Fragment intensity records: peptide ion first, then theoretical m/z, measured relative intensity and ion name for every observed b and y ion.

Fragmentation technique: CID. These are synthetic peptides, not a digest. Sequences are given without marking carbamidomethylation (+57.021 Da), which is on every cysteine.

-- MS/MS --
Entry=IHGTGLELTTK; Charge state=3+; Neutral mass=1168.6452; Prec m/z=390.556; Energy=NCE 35
Product m/z | relative abundance [%] | Annotation
147.113 | 2 | y1+
175.108 | 1 | y3++
205.113 | 1 | b4++
231.650 | 24 | y4++
248.160 | 10 | y2+
251.150 | 1 | b2+
290.166 | 58 | b6++
296.171 | 19 | y5++
349.208 | 52 | y3+
352.713 | 6 | y6++
354.687 | 100 | b7++
381.224 | 7 | y7++
409.219 | 2 | b4+
411.229 | 47 | b8++
431.748 | 1 | y8++
460.258 | 2 | y9++
461.753 | 5 | b9++
462.292 | 90 | y4+
466.241 | 12 | b5+
512.277 | 2 | b10++
528.788 | 29 | y10++
579.325 | 34 | b6+
591.335 | 48 | y5+
704.419 | 1 | y6+
708.367 | 22 | b7+
821.452 | 1 | b8+

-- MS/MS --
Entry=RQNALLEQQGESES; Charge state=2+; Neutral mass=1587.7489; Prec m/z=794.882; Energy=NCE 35
Product m/z | relative abundance [%] | Annotation
235.092 | 1 | y2+
285.167 | 2 | b2+
322.124 | 7 | y3+
399.210 | 5 | b3+
413.233 | 1 | b7++
451.167 | 2 | y4+
470.247 | 14 | b4+
477.262 | 1 | b8++
508.189 | 10 | y5+
541.291 | 2 | b9++
569.802 | 4 | b10++
583.331 | 60 | b5+
634.323 | 30 | b11++
636.247 | 23 | y6+
677.839 | 24 | b12++
696.415 | 100 | b6+
742.360 | 94 | b13++
764.306 | 43 | y7+
825.458 | 76 | b7+
893.348 | 39 | y8+
953.516 | 47 | b8+
1006.432 | 34 | y9+
1081.575 | 57 | b9+
1119.516 | 10 | y10+
1138.596 | 8 | b10+
1190.554 | 3 | y11+
1267.639 | 40 | b11+
1304.596 | 3 | y12+
1354.671 | 6 | b12+
1432.655 | 1 | y13+
1483.714 | 1 | b13+

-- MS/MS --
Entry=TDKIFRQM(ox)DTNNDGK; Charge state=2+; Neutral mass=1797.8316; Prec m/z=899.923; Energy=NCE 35
Product m/z | relative abundance [%] | Annotation
319.161 | 2 | y3+
345.177 | 2 | b3+
433.204 | 5 | y4+
445.248 | 2 | b7++
458.261 | 9 | b4+
547.247 | 5 | y5+
576.279 | 1 | b9++
597.762 | 1 | y10++
605.329 | 4 | b5+
648.295 | 56 | y6+
671.296 | 2 | y11++
683.825 | 4 | b11++
727.838 | 8 | y12++
761.430 | 6 | b6+
763.322 | 6 | y7+
791.886 | 79 | y13++
798.360 | 100 | b13++
826.870 | 13 | b14++
889.489 | 8 | b7+
910.357 | 1 | y8+
1036.524 | 8 | b8+
1038.416 | 2 | y9+
1151.551 | 51 | b9+
1194.517 | 6 | y10+
1252.599 | 4 | b10+
1341.585 | 7 | y11+
1366.642 | 5 | b11+
1454.669 | 1 | y12+
1480.685 | 3 | b12+
1582.764 | 1 | y13+
1595.712 | 11 | b13+

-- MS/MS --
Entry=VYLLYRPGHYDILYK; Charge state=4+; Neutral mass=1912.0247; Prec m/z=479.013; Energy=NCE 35
Product m/z | relative abundance [%] | Annotation
147.113 | 1 | y1+
212.134 | 1 | y3++
263.139 | 6 | b2+
268.676 | 1 | y4++
310.176 | 1 | y2+
326.189 | 1 | y5++
336.843 | 1 | y8+++
367.206 | 1 | b9+++
369.194 | 1 | y9+++
376.223 | 1 | b3+
404.739 | 1 | b6++
407.721 | 1 | y6++
421.228 | 1 | y10+++
421.561 | 1 | b10+++
423.260 | 1 | y3+
453.266 | 1 | b7++
459.903 | 1 | b11+++
489.307 | 1 | b4+
513.277 | 7 | y12+++
535.293 | 1 | b13+++
536.344 | 1 | y4+
550.972 | 100 | y13+++
553.287 | 2 | y9++
589.647 | 1 | b14+++
631.338 | 1 | y10++
651.371 | 1 | y5+
652.370 | 1 | b5+
712.870 | 8 | y11++
745.893 | 1 | b12++
769.412 | 9 | y12++
808.472 | 1 | b6+
814.435 | 1 | y6+
962.546 | 1 | b8+
1008.515 | 1 | y8+
1105.568 | 1 | y9+

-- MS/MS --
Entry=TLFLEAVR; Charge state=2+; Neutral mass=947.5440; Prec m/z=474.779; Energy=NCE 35
Product m/z | relative abundance [%] | Annotation
175.119 | 5 | y1+
215.139 | 31 | b2+
237.637 | 1 | y4++
274.187 | 3 | y2+
294.179 | 1 | y5++
345.224 | 9 | y3+
362.207 | 18 | b3+
367.713 | 15 | y6++
424.255 | 1 | y7++
474.267 | 1 | y4+
475.292 | 1 | b4+
587.351 | 26 | y5+
604.334 | 3 | b5+
675.371 | 2 | b6+
734.420 | 100 | y6+
774.440 | 2 | b7+
847.504 | 1 | y7+

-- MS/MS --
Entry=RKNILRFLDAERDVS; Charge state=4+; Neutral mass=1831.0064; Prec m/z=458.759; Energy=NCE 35
Product m/z | relative abundance [%] | Annotation
143.105 | 1 | b2++
200.127 | 1 | b3++
205.118 | 1 | y2+
209.143 | 1 | b5+++
256.669 | 1 | b4++
261.177 | 1 | b6+++
285.203 | 1 | b2+
303.148 | 1 | y5++
310.199 | 1 | b7+++
313.211 | 1 | b5++
320.145 | 1 | y3+
338.667 | 4 | y6++
347.894 | 1 | b8+++
386.237 | 17 | b9+++
391.261 | 1 | b6++
396.180 | 1 | y7++
399.246 | 1 | b3+
403.207 | 2 | y10+++
409.916 | 3 | b10+++
452.722 | 1 | y8++
464.796 | 1 | b7++
476.246 | 3 | y4+
478.596 | 1 | y12+++
504.963 | 3 | b12+++
512.330 | 1 | b4+
521.338 | 3 | b8++
526.256 | 1 | y9++
543.306 | 46 | b13+++
559.309 | 1 | y14+++
576.329 | 100 | b14+++
578.851 | 14 | b9++
604.307 | 3 | y10++
605.289 | 5 | y5+
614.370 | 5 | b10++
625.414 | 1 | b5+
660.849 | 6 | y11++
676.326 | 4 | y6+
717.391 | 1 | y12++
774.412 | 1 | y13++
791.353 | 1 | y7+
814.455 | 1 | b13++
838.460 | 1 | y14++

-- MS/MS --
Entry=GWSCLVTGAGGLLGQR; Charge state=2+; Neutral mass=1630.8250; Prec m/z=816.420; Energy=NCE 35
Product m/z | relative abundance [%] | Annotation
244.108 | 1 | b2+
303.178 | 3 | y2+
331.140 | 1 | b3+
360.199 | 24 | y3+
386.227 | 1 | y8++
465.262 | 1 | y10++
473.283 | 27 | y4+
491.171 | 1 | b4+
571.338 | 1 | y12++
586.367 | 13 | y5+
604.255 | 8 | b5+
643.389 | 27 | y6+
651.353 | 6 | y13++
694.869 | 11 | y14++
700.410 | 75 | y7+
703.323 | 30 | b6+
771.447 | 23 | y8+
787.909 | 9 | y15++
804.371 | 23 | b7+
828.469 | 67 | y9+
861.392 | 8 | b8+
929.516 | 100 | y10+
932.429 | 34 | b9+
989.451 | 12 | b10+
1028.585 | 34 | y11+
1046.472 | 5 | b11+
1141.669 | 13 | y12+
1159.556 | 14 | b12+
1272.641 | 25 | b13+
1301.699 | 3 | y13+
1329.662 | 4 | b14+
1388.731 | 3 | y14+
1457.721 | 6 | b15+

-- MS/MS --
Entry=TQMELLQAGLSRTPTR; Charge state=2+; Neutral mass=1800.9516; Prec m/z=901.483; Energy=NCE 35
Product m/z | relative abundance [%] | Annotation
276.167 | 1 | y2+
361.154 | 7 | b3+
373.219 | 24 | y3+
444.257 | 3 | y8++
474.267 | 28 | y4+
479.775 | 2 | y9++
490.197 | 11 | b4+
543.804 | 8 | y10++
600.346 | 14 | y11++
603.281 | 14 | b5+
630.368 | 4 | y5+
656.888 | 100 | y12++
715.377 | 2 | b13++
716.365 | 12 | b6+
717.400 | 9 | y6+
721.410 | 15 | y13++
786.930 | 22 | y14++
814.427 | 7 | b15++
830.484 | 3 | y7+
844.423 | 16 | b7+
850.959 | 16 | y15++
887.506 | 11 | y8+
915.460 | 6 | b8+
958.543 | 12 | y9+
972.482 | 5 | b9+
1085.566 | 4 | b10+
1086.601 | 10 | y10+
1172.598 | 2 | b11+
1199.686 | 9 | y11+
1312.770 | 3 | y12+
1328.699 | 32 | b12+
1429.747 | 25 | b13+
1441.812 | 1 | y13+
1526.800 | 1 | b14+
1572.853 | 1 | y14+
1627.847 | 22 | b15+
1700.911 | 1 | y15+

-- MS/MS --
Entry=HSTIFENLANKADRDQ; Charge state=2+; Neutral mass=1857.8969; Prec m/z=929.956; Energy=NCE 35
Product m/z | relative abundance [%] | Annotation
262.103 | 1 | y2+
418.204 | 17 | y3+
439.230 | 3 | b4+
459.225 | 1 | y8++
533.231 | 8 | y4+
564.278 | 1 | b10++
572.789 | 1 | y10++
586.298 | 5 | b5+
604.269 | 11 | y5+
628.325 | 1 | b11++
637.310 | 3 | y11++
710.844 | 3 | y12++
715.341 | 8 | b6+
721.357 | 1 | b13++
732.363 | 9 | y6+
767.386 | 7 | y13++
799.408 | 16 | b14++
817.910 | 34 | y14++
829.384 | 10 | b7+
846.406 | 16 | y7+
856.921 | 100 | b15++
861.426 | 33 | y15++
917.444 | 9 | y8+
942.468 | 5 | b8+
1013.505 | 7 | b9+
1030.528 | 9 | y9+
1127.548 | 11 | b10+
1144.571 | 18 | y10+
1255.643 | 6 | b11+
1273.613 | 12 | y11+
1326.680 | 2 | b12+
1420.682 | 20 | y12+
1441.707 | 12 | b13+
1533.766 | 4 | y13+
1597.808 | 1 | b14+
1634.813 | 7 | y14+
1712.835 | 1 | b15+
1721.845 | 2 | y15+

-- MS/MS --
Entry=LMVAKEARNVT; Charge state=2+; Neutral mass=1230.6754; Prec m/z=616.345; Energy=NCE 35
Product m/z | relative abundance [%] | Annotation
219.134 | 1 | y2+
245.132 | 28 | b2+
272.170 | 2 | b5++
333.177 | 1 | y3+
344.200 | 13 | b3+
345.182 | 3 | y6++
372.210 | 2 | b7++
409.230 | 6 | y7++
415.237 | 10 | b4+
444.749 | 8 | y8++
450.260 | 3 | b8++
489.278 | 6 | y4+
494.283 | 46 | y9++
507.282 | 13 | b9++
543.332 | 64 | b5+
556.816 | 100 | b10++
560.315 | 47 | y5+
672.375 | 9 | b6+
689.358 | 42 | y6+
743.412 | 4 | b7+
817.453 | 25 | y7+
888.490 | 28 | y8+
899.513 | 5 | b8+
987.558 | 15 | y9+
1013.556 | 2 | b9+
1112.625 | 2 | b10+
1118.599 | 2 | y10+

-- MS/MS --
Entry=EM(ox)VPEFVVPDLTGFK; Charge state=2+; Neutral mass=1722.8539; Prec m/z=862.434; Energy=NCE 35
Product m/z | relative abundance [%] | Annotation
277.085 | 3 | b2+
294.181 | 1 | y2+
351.203 | 2 | y3+
376.154 | 13 | b3+
389.211 | 1 | y7++
452.250 | 3 | y4+
473.206 | 9 | b4+
488.279 | 1 | y9++
561.813 | 1 | y10++
565.334 | 3 | y5+
602.249 | 2 | b5+
626.335 | 1 | y11++
674.861 | 28 | y12++
680.361 | 2 | y6+
724.395 | 7 | y13++
749.317 | 6 | b6+
777.414 | 100 | y7+
797.913 | 1 | y14++
848.386 | 14 | b7+
876.483 | 57 | y8+
947.454 | 22 | b8+
975.551 | 25 | y9+
1044.507 | 1 | b9+
1122.619 | 16 | y10+
1159.534 | 1 | b10+
1251.662 | 2 | y11+
1272.618 | 1 | b11+
1348.715 | 55 | y12+
1373.666 | 1 | b12+
1430.687 | 1 | b13+
1447.783 | 4 | y13+
1577.756 | 1 | b14+